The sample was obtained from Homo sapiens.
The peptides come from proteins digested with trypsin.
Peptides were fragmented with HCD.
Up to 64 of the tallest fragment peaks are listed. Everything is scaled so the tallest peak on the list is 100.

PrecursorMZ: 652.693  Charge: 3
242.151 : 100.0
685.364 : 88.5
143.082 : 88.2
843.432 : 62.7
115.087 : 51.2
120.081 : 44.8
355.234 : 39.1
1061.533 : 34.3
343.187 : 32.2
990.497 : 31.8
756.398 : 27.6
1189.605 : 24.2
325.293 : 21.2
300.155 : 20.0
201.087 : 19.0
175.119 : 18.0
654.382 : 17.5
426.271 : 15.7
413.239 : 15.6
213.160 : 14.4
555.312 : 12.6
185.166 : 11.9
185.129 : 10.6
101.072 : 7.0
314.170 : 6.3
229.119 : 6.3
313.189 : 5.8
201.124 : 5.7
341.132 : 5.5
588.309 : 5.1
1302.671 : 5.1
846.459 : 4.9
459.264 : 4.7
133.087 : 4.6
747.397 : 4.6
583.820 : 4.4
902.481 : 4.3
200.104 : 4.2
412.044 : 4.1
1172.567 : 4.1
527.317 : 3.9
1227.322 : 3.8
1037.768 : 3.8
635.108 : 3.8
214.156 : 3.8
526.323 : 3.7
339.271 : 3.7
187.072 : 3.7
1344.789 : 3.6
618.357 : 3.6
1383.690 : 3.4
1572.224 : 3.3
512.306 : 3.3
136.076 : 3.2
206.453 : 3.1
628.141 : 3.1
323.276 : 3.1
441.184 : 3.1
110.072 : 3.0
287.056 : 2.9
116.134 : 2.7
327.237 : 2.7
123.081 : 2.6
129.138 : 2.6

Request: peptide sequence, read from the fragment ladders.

From precursor m/z 652.693 and charge 3+, the neutral mass comes to 1955.057 Da.

y fragments, read from the C-terminus, starting with one water and one proton (19.018):
y1 175.119: +156.101 = R
y? 459.264: +284.145 = a gap that fits F + H, or Q + R (order open)
y? 588.309: +129.045 = E
y? 685.364: +97.055 = P
y? 756.398: +71.034 = A
y? 843.432: +87.034 = S
y? 990.497: +147.065 = F
y? 1061.533: +71.036 = A
y? 1189.605: +128.072 = Q
y? 1302.671: +113.066 = L/I
MH+ minus the last y ion: 653.39 = an open gap

The b series goes from the N-terminus, and its starting value is a proton (1.007):
b? 143.082: +142.075 = maybe A + A
b? 242.151: +99.069 = V
b? 355.234: +113.083 = L/I
b? 426.271: +71.037 = A
b? 555.312: +129.041 = E
b? 654.382: +99.070 = V

Combined: [142.075]VLAEVLQAFSAPE[284.145]R. These steps give only the mass of each gap. Each L may be isoleucine.

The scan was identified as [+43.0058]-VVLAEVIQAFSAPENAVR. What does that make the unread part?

142.075 Da is [+43.0058]-V, whose residues add up to 142.074.
284.145 Da is NAV, whose residues add up to 284.148.
Total: 1955.048 Da calculated, 1955.057 Da from the precursor.

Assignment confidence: high, 99%
Fragment annotation: {"y1": 175.119, "y4": 459.264, "y5": 588.309, "y6": 685.364, "y6++": 343.187, "y7": 756.398, "y8": 843.432, "y9": 990.497, "y10": 1061.533, "y11": 1189.605, "y12": 1302.671, "b1": 143.082, "b2": 242.151, "b3": 355.234, "b4": 426.271, "b5": 555.312, "b6": 654.382, "y11-NH3": 1172.567, "a1": 115.087, "a2": 214.156, "a3": 327.237, "a5": 527.317, "internal-LA": 185.129, "internal-VL-CO": 185.166, "internal-QA": 200.104, "internal-AE": 201.087, "internal-EV-CO": 201.124, "internal-VL": 213.160, "internal-EV": 229.119, "internal-AEV": 300.155, "internal-IQA": 313.189, "internal-LAE": 314.170, "internal-VLAE": 413.239, "imm(Q)": 101.072, "imm(F)": 120.081}